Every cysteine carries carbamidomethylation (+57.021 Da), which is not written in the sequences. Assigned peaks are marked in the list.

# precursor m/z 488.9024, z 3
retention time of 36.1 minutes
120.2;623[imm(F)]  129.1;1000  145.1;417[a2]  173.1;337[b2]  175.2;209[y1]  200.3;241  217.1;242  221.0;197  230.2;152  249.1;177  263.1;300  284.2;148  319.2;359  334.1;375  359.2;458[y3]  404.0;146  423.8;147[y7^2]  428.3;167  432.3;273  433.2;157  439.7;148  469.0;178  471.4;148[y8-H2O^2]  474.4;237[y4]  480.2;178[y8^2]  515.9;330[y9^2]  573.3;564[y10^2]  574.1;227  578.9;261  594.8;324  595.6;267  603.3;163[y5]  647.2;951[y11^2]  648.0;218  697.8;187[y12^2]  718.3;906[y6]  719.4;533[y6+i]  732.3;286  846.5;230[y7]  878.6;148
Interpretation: ATFDALKN(deam)EDSPR
Assignment confidence: 99%
Lower-ranked matches: none
PTMs: deamidation on N8
Elemental formula: C62H97N17O24
Share of listed intensity explained: 52%
Bond coverage: 11 of 12
Species: Methylorubrum extorquens
Neutral mass: 1463.685 Da
Stretches of unproven order: S11-P12

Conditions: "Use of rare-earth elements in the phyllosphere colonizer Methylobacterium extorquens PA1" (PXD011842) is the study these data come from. The sample analysed here came from Methylorubrum extorquens PA1. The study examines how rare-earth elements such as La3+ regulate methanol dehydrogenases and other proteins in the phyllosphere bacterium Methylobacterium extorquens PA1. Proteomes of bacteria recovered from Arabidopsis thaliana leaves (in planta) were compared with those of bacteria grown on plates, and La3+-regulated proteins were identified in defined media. Sample details: strain: PA1; material: bacterial cells. enzyme=trypsin. These are HCD spectra acquired on Orbitrap Fusion. Expect fragment mass errors of up to 0.5 m/z.